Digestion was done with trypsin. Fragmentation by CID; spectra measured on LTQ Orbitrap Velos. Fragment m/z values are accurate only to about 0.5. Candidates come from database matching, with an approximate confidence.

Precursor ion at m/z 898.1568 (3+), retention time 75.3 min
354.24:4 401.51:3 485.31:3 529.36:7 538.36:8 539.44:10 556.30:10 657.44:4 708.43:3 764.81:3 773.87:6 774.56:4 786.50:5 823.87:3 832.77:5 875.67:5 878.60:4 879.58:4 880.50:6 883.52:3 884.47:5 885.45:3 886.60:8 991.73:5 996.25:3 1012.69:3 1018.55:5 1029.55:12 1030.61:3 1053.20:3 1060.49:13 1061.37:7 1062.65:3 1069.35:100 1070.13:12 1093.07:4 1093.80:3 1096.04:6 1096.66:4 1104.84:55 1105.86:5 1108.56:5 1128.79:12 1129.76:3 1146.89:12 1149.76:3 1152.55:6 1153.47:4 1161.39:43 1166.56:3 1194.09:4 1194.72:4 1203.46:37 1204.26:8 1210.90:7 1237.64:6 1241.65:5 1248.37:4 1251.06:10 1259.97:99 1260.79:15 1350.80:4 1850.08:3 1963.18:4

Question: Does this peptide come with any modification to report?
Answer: No, none to report.

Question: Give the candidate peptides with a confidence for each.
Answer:
  GNTVLAPGDDIIALTLVENEQQLLR, probability 99%

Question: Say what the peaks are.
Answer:
529.36 → y4
657.44 → y5 +Q
786.50 → y6 +E
1029.55 → y8 +EN
1128.79 → y9 +V
1241.65 → y10 +L
1069.35 → y19 2+
1104.84 → y20 2+ +A
1161.39 → y21 2+ +L
1210.90 → y22 2+ +V
485.31 → b5
556.30 → b6 +A
1166.56 → b12
1237.64 → b13 +A
1350.80 → b14 +L
1018.55 → b20 2+
1146.89 → b22 2+ +QQ
1203.46 → b23 2+ +L
1259.97 → b24 2+ +L
883.52 → y7-NH3
1850.08 → y16-H2O
354.24 → b4-H2O
538.36 → b6-H2O
539.44 → b6-NH3
1060.49 → y19-NH3 2+ or y19-H2O 2+
1251.06 → b24-H2O 2+ or b24-NH3 2+
1030.61 → y8 isotope
1129.76 → y9 isotope

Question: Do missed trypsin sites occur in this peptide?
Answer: Missed cleavages: none.

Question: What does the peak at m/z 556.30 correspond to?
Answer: That peak, m/z 556.30, is b6: the first 6 residues (GNTVLA), charge 1+.